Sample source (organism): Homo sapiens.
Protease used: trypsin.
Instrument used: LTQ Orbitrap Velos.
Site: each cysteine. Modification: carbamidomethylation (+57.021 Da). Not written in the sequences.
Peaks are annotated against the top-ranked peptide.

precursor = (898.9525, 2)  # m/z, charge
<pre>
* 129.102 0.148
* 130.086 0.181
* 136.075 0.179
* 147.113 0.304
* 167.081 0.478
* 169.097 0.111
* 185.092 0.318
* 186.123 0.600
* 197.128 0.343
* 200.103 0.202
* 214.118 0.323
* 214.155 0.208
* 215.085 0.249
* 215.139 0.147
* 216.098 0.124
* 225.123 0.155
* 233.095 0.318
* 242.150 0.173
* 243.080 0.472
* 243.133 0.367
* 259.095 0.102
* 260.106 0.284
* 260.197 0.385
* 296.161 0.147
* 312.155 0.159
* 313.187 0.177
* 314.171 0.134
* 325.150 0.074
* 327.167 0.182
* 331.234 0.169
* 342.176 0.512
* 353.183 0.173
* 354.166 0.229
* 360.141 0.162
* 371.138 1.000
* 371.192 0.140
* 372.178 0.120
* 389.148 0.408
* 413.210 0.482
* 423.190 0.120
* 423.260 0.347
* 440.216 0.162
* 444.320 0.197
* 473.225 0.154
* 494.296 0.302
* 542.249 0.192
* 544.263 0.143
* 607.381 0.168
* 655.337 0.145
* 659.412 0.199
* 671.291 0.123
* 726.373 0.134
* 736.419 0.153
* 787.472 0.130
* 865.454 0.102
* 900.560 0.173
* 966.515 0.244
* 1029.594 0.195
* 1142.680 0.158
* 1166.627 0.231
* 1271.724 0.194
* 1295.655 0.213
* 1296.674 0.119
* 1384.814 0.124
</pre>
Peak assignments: y1 +K = 147.11, y2 +L = 260.20, y3 +Y = 423.26, y4 +A = 494.30, y5 +L = 607.38, y6 +E = 736.42, y7 +E = 865.45, y8 +T = 966.52, y10 +SL = 1166.63, y11 +E = 1295.66, b3 +EMQ = 389.15, y1-H2O = 129.10, y1-NH3 = 130.09, b2-H2O = 243.08, b3-H2O = 371.14, a2 = 233.10, int ELA-H2O = 296.16, int ELA = 314.17, int QIE-H2O = 353.18, int EEL-H2O = 354.17, int TEE = 360.14, int QIE = 371.19, int EEL = 372.18, int LTEE = 473.23, imm(Y) = 136.08
Candidates:
1) EMQIESLTEELAYLK, near certain, 99%
Mods: none
Elemental formula: C79H129N17O28S
Theoretical neutral mass: 1795.8914 Da
Precursor error: -0.5 ppm
Matched intensity: 43%
Bond coverage: 11 of 14
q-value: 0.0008
Observed mass: 1795.890 Da